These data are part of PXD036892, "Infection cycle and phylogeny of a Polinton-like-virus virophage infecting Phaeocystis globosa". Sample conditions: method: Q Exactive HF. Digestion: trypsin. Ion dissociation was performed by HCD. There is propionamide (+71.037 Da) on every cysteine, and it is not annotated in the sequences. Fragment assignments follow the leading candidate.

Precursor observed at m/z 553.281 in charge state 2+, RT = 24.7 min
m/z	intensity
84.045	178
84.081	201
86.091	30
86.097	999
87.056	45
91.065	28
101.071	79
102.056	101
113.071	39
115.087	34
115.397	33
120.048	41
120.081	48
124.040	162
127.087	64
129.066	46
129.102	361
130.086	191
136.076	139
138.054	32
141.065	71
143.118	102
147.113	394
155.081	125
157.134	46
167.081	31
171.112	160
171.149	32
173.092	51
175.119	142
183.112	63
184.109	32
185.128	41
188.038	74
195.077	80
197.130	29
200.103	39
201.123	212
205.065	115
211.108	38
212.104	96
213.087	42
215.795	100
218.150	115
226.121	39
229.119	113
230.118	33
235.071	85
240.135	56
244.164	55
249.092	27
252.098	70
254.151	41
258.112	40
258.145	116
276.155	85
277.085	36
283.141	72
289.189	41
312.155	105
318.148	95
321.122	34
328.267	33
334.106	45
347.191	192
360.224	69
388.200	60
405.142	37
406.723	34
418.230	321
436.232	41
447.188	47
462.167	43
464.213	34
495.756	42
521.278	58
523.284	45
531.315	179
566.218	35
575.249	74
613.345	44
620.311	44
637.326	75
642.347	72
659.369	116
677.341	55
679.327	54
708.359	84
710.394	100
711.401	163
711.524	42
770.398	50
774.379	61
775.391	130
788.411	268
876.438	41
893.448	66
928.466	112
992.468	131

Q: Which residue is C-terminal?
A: Residue: lysine (K).

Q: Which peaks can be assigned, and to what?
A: 147.11 -> y1 +K | 276.16 -> y2 +E | 347.19 -> y3 +A | 418.23 -> y4 +A | 531.32 -> y5 +I | 659.37 -> y6 +Q | 788.41 -> y7 +E | 992.47 -> y9 +GM(+15.99) | 171.11 -> b2 +LG | 318.15 -> b3 +M(+15.99) | 447.19 -> b4 +E | 575.25 -> b5 +Q | 129.10 -> y1-18 | 130.09 -> y1-17 | 258.15 -> y2-18 | 642.35 -> y6-17 | 770.40 -> y7-18 | 928.47 -> y9-64 | 254.15 -> b3-64 | 143.12 -> a2 | 521.28 -> precursor-64(2+) | 334.11 -> int GM(+15.99)E | 405.14 -> int M(+15.99)EQ | 462.17 -> int GM(+15.99)EQ | 84.05 -> imm E-18 | 84.08 -> imm K-17 | 86.10 -> imm L/I | 101.07 -> imm Q | 102.06 -> imm E

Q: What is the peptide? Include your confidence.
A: {"LGM(+15.99)EQIAAEK": 0.99}

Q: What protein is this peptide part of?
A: PCI domain-containing protein (PANT1444_LOCUS16650, A0A7S0HRL9, Phaeocystis antarctica), residues 179 to 188.